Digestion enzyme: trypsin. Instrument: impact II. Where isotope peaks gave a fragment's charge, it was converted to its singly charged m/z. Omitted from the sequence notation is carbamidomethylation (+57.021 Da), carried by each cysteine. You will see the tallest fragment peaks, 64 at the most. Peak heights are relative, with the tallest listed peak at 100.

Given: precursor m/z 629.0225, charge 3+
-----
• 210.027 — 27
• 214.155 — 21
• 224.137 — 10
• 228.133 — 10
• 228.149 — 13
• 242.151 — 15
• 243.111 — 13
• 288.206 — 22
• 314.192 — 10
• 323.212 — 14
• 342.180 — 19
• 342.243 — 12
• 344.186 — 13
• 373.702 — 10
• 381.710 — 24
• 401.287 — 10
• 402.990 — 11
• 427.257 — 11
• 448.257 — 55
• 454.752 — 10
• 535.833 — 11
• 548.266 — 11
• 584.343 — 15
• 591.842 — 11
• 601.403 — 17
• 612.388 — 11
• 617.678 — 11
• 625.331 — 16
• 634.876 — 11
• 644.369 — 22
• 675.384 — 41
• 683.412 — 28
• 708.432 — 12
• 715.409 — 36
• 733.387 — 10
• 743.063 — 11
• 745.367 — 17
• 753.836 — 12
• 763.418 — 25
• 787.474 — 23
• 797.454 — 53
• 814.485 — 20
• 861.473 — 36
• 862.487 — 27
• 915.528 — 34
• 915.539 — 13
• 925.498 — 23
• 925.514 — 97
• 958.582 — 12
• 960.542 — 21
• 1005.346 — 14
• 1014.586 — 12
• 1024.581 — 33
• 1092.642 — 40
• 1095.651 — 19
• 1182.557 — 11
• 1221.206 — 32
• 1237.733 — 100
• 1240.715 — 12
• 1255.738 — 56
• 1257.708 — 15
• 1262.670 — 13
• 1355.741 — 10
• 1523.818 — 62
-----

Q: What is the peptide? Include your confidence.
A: KNLDLVNQVVSQVSSVR, probability 99%

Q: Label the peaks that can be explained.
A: y4 (448.257) | y6 (675.384) | y7++ (381.710) | y8 (861.473) | y9 (960.542) | b5 (584.343) | b6 (683.412) | b7 (797.454) | b8 (925.514) | b9 (1024.581) | b8-NH3++ (454.752) | int. VNQ (342.180)